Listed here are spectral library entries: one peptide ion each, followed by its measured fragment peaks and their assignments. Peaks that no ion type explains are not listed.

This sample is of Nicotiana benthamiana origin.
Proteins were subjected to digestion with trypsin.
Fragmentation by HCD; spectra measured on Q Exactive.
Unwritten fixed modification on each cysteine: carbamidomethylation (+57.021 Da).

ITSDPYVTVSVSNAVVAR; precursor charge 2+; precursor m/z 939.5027
moz=175.118, intensity=0.038, ion=y_1 | moz=187.144, intensity=0.083, ion=a_2 | moz=197.128, intensity=0.031, ion=b_2-H2O | moz=215.139, intensity=0.130, ion=b_2 | moz=233.128, intensity=0.096, ion=internal-PY-CO | moz=246.155, intensity=0.047, ion=y_2 |
moz=261.123, intensity=0.186, ion=internal-PY | moz=284.159, intensity=0.026, ion=b_3-H2O | moz=286.101, intensity=0.020, ion=internal-TSD-H2O | moz=300.118, intensity=0.025, ion=internal-SDP | moz=304.113, intensity=0.047, ion=internal-TSD | moz=345.222, intensity=0.056, ion=y_3 |
moz=360.191, intensity=0.164, ion=internal-PYV | moz=376.149, intensity=0.039, ion=internal-DPY | moz=399.185, intensity=0.042, ion=b_4-H2O | moz=417.197, intensity=0.107, ion=b_4 | moz=444.293, intensity=0.025, ion=y_4 | moz=461.239, intensity=0.056, ion=internal-PYVT |
moz=463.181, intensity=0.028, ion=internal-SDPY | moz=475.217, intensity=0.025, ion=internal-DPYV | moz=515.326, intensity=0.023, ion=y_5 | moz=560.305, intensity=0.029, ion=internal-PYVTV | moz=629.375, intensity=0.044, ion=y_6 | moz=649.317, intensity=0.020, ion=a_6 |
moz=659.297, intensity=0.032, ion=b_6-H2O | moz=677.312, intensity=0.072, ion=b_6 | moz=716.404, intensity=0.218, ion=y_7 | moz=731.412, intensity=0.045, ion=y_14++ | moz=758.371, intensity=0.039, ion=b_7-H2O | moz=776.384, intensity=0.098, ion=b_7 |
moz=815.472, intensity=0.132, ion=y_8 | moz=859.421, intensity=0.030, ion=b_8-H2O | moz=877.435, intensity=0.025, ion=b_8 | moz=902.503, intensity=0.639, ion=y_9 | moz=1001.571, intensity=0.313, ion=y_10 | moz=1085.595, intensity=0.024, ion=y_11-NH3 |
moz=1102.618, intensity=1.000, ion=y_11 | moz=1184.655, intensity=0.025, ion=y_12-NH3 | moz=1201.686, intensity=0.259, ion=y_12 | moz=1364.750, intensity=0.120, ion=y_13 | moz=1461.802, intensity=0.336, ion=y_14 | moz=1576.828, intensity=0.031, ion=y_15 |
moz=1663.866, intensity=0.059, ion=y_16
Est. probability: 0.99

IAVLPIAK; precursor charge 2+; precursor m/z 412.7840
moz=157.134, intensity=0.401, ion=a_2 | moz=183.149, intensity=0.165, ion=internal-LP-CO | moz=185.128, intensity=0.266, ion=b_2 | moz=185.164, intensity=0.092, ion=internal-VL-CO | moz=211.143, intensity=0.167, ion=internal-LP | moz=213.159, intensity=0.079, ion=internal-VL |
moz=218.150, intensity=0.212, ion=y_2 | moz=282.182, intensity=0.192, ion=internal-PIA | moz=284.196, intensity=0.093, ion=b_3 | moz=324.228, intensity=0.068, ion=internal-LPI | moz=428.286, intensity=1.000, ion=y_4 | moz=541.369, intensity=0.222, ion=y_5 |
moz=640.442, intensity=0.454, ion=y_6 | moz=711.479, intensity=0.535, ion=y_7
Est. probability: 0.99